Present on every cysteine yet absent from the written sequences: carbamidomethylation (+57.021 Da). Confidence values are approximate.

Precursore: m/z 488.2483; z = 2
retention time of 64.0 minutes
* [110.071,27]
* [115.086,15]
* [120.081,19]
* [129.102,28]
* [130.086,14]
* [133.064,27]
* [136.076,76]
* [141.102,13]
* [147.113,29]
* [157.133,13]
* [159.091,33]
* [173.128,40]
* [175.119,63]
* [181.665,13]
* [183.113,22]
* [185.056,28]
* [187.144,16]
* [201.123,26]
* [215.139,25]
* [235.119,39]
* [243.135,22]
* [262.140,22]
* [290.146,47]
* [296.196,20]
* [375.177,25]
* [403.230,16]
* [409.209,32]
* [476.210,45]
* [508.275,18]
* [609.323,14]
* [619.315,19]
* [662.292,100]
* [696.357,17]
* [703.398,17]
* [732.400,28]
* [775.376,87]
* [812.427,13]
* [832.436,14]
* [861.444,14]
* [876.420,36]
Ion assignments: 175.12 -> y1, 290.15 -> y2, 476.21 -> y4, 662.29 -> y5, 775.38 -> y6, 876.42 -> y7, 201.12 -> b2, 183.11 -> b2-18, 296.20 -> b3-18, 173.13 -> a2, 187.14 -> int. TL-28, 215.14 -> int. TL, 159.09 -> W immonium
Proposed sequence: VTLWADDR (0.99)
Molecular formula: C43H66N12O14
Calculated monoisotopic mass: 974.4821 Da
Precursor mass error: -0.1 ppm
Explained intensity: 48%
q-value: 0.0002
Observed mass: 974.482 Da

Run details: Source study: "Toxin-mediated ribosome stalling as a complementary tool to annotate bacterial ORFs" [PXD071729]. Sampled organism(s): Mycobacterium tuberculosis H37Rv. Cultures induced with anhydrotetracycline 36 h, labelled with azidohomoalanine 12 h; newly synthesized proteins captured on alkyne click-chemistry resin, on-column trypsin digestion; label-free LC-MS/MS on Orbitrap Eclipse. Digestion protease: trypsin. The mass spectrometer was Orbitrap Eclipse.